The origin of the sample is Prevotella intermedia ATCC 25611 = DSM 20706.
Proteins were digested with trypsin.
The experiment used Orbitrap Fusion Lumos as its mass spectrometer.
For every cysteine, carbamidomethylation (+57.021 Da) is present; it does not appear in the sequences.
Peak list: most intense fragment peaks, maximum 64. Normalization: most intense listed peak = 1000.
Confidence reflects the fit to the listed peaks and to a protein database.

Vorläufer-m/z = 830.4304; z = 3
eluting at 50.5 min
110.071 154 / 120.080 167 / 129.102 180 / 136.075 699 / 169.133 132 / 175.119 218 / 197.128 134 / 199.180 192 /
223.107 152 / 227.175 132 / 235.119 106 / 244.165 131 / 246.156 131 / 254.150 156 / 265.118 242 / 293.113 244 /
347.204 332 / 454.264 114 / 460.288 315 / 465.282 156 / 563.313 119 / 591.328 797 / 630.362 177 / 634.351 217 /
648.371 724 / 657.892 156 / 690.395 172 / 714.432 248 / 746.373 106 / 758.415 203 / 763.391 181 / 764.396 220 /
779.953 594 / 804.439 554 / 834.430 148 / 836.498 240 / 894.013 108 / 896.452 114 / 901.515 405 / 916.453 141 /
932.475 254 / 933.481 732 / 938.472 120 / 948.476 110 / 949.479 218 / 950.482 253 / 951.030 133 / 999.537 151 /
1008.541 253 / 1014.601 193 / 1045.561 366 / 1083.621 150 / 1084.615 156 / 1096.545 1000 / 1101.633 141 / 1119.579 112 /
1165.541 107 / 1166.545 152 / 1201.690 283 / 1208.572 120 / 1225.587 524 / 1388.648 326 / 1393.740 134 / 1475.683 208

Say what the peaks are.
- 120.080: imm F
- 136.075: imm Y
- 169.133: int(PV-CO)
- 175.119: y1
- 197.128: int(PV)
- 246.156: y2
- 254.150: int(PVG)
- 265.118: int(YE-CO)
- 293.113: int(YE)
- 347.204: y3
- 454.264: int(PVGIS)
- 460.288: y4
- 591.328: y5
- 630.362: b6-H2O
- 648.371: b6
- 690.395: y6
- 804.439: y7
- 901.515: b9
- 916.453: y8-NH3
- 933.481: y8
- 1014.601: b10
- 1083.621: b11-H2O
- 1084.615: b11-H2O 13C
- 1096.545: y9
- 1101.633: b11
- 1208.572: y10-NH3
- 1225.587: y10
- 1388.648: y11
- 1393.740: b13
- 1475.683: y12

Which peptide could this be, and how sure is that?
KTAFSIPVGISYEYENVMLTAR, very high, 99%

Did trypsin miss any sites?
1 skipped, after K1.

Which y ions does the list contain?
y1, y2, y3, y4, y5, y6, y7, y8, y9, y10, y11 and y12.

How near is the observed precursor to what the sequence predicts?
Taking 830.4297 as the calculated m/z, the error equals +0.9 ppm.

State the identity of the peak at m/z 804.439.
m/z 804.439 is due to y7, that is, the last 7 residues (NVMLTAR), charge 1+.